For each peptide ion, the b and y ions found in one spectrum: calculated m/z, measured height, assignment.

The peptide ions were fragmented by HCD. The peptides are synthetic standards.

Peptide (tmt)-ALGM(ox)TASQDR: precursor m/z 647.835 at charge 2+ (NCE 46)
175.1190 100 y1
290.1459 7 y2
301.2073 60 b1
414.2914 23 b2
418.2045 9 y3
471.3128 29 b3
505.2365 5 y4
576.2736 66 y5
618.3483 4 b4
677.3213 16 y6
719.3959 2 b5

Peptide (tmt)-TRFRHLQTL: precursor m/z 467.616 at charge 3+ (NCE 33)
132.1019 65 y1
233.1496 100 y2
244.1631 27 b2 2+
331.2179 6 b1
361.2082 18 y3
384.2298 12 y6 2+
395.7479 47 b4 2+
464.2773 43 b5 2+
520.8194 45 b6 2+
535.8145 10 y8 2+
584.8487 69 b7 2+
611.3511 14 y5
635.3725 18 b8 2+
790.4885 8 b4
914.5207 12 y7

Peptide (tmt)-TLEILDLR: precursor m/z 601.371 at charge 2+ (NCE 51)
175.1190 85 y1
288.2030 100 y2
331.2179 32 b1
403.2299 2 y3
444.3019 19 b2
573.3445 41 b3
629.3981 1 y5
686.4286 5 b4

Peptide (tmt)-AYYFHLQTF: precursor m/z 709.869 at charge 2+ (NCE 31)
166.0863 8 y1
267.1339 5 y2
301.2073 2 b1
395.1925 3 y3
456.2343 89 b5 2+
464.2707 6 b2
512.7763 28 b6 2+
576.8056 44 b7 2+
627.3340 38 b3
645.3355 3 y5
774.4024 100 b4
911.4613 46 b5
1024.5454 15 b6

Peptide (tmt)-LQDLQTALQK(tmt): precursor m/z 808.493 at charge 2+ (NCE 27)
343.2543 39 b1
376.2757 40 y1
471.3128 22 b2
504.3343 32 y2
586.3398 100 b3
617.4184 24 y3
688.4555 20 y4
699.4238 25 b4
789.5032 29 y5
827.4824 29 b5
917.5618 22 y6
928.5301 16 b6
999.5672 19 b7
1030.6458 62 y7
1112.6512 19 b8
1145.6727 17 y8
1240.7098 19 b9
1273.7313 24 y9

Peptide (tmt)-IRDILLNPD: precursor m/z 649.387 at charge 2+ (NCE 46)
231.0975 100 y2
343.2543 15 b1
364.2368 18 b4 2+
420.7789 18 b5 2+
477.3209 5 b6 2+
499.3554 13 b2
534.3423 5 b7 2+
614.3823 46 b3
727.4664 23 b4
840.5505 33 b5
953.6345 15 b6
1067.6775 16 b7

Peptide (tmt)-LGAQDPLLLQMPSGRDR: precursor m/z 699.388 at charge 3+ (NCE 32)
175.1190 35 y1
290.1459 3 y2
343.2543 20 b1
344.1803 10 y6 2+
400.2757 7 b2
409.7005 4 y7 2+
471.3128 11 b3
473.7298 2 y8 2+
503.2685 1 y4
530.2719 6 y9 2+
586.8138 4 y10 2+
590.3005 2 y5
599.3714 11 b4
643.3559 3 y11 2+
687.3533 15 y6
691.8823 78 y12 2+
714.3984 100 b5
811.4511 12 b6
818.3937 6 y7
877.4543 7 y16 2+
924.5352 37 b7
946.4523 6 y8
961.5220 15 b16 2+
1037.6193 14 b8
1059.5364 5 y9
1150.7034 6 b9
1172.6205 2 y10
1278.7620 2 b10
1382.7573 2 y12

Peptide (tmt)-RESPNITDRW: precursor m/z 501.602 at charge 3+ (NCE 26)
193.6393 4 b1 2+
205.0972 11 y1
258.1606 16 b2 2+
301.6766 15 b3 2+
361.1983 48 y2
407.2245 17 b5 2+
463.7665 12 b6 2+
476.2252 11 y3
514.2903 8 b7 2+
571.8038 100 b8 2+
577.2729 49 y4
690.3569 20 y5
804.3999 12 y6
813.4417 8 b5
901.4526 17 y7
988.4847 9 y8

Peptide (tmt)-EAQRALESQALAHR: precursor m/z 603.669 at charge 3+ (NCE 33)
175.1190 100 y1
312.1779 5 y2
357.7084 30 b4 2+
359.2128 12 b1
383.2150 12 y3
393.2270 5 b5 2+
430.2499 7 b2
449.7690 5 b6 2+
496.2990 10 y4
514.2903 30 b7 2+
557.8063 5 b8 2+
558.3085 12 b3
567.3362 17 y5
621.8356 17 b9 2+
657.3542 32 b10 2+
690.3787 3 y12 2+
695.3947 10 y6
713.8962 35 b11 2+
714.4096 30 b4
725.8973 18 y13 2+
749.4148 63 b12 2+
782.4268 33 y7
817.9442 33 b13 2+
911.4694 12 y8
1024.5535 5 y9
1095.5906 10 y10
1497.8223 12 b12

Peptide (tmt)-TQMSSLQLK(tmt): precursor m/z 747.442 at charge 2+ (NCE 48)
331.2179 100 b1
376.2757 55 y1
459.2765 53 b2
489.3598 17 y2
590.3170 20 b3
617.4184 5 y3
677.3490 20 b4
730.5024 2 y4
764.3810 18 b5
817.5345 1 y5
877.4651 5 b6
1005.5236 4 b7
1035.6069 1 y7